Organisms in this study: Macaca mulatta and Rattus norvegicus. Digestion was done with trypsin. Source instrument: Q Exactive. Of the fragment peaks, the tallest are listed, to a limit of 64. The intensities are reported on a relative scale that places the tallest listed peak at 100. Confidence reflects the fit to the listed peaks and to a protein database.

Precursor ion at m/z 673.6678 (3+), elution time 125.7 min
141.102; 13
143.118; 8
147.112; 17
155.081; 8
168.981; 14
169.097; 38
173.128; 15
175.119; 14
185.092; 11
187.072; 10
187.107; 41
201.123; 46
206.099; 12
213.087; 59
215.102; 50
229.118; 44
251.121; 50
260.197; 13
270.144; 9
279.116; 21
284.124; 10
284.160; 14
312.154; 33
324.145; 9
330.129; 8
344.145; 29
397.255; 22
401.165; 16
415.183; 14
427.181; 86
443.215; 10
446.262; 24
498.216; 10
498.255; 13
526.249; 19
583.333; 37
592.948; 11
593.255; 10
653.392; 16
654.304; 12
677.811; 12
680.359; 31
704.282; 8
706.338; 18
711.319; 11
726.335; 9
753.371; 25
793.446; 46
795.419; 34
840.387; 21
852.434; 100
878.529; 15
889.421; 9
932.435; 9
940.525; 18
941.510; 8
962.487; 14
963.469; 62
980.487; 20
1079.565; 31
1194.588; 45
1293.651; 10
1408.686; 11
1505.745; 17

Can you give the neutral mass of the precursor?
2017.982 Da, found by subtracting 1.00728 from the m/z and multiplying the difference by 3.

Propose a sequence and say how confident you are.
VDIDAPDVDVQGPDWHLK
Assignment confidence: confident
Alternatives: none

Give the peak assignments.
147.112	y1
260.197	y2
397.255	y3
583.333	y4
795.419	y6
852.434	y7
980.487	y8
1079.565	y9
1194.588	y10
1293.651	y11
1408.686	y12
1505.745	y13
753.371	y13^2
215.102	b2
443.215	b4
726.335	b7
962.487	y8-18
963.469	y8-17
187.107	a2
141.102	internal AP-28
155.081	internal GP
169.097	internal AP
185.092	internal PD-28
187.072	internal DA
201.123	internal DI-28
213.087	internal PD
229.118	internal DI
284.124	internal DAP
312.154	internal PDV
324.145	internal WH
330.129	internal DVD
344.145	internal DID
415.183	internal DIDA
427.181	internal PDVD
526.249	internal PDVDV
654.304	internal PDVDVQ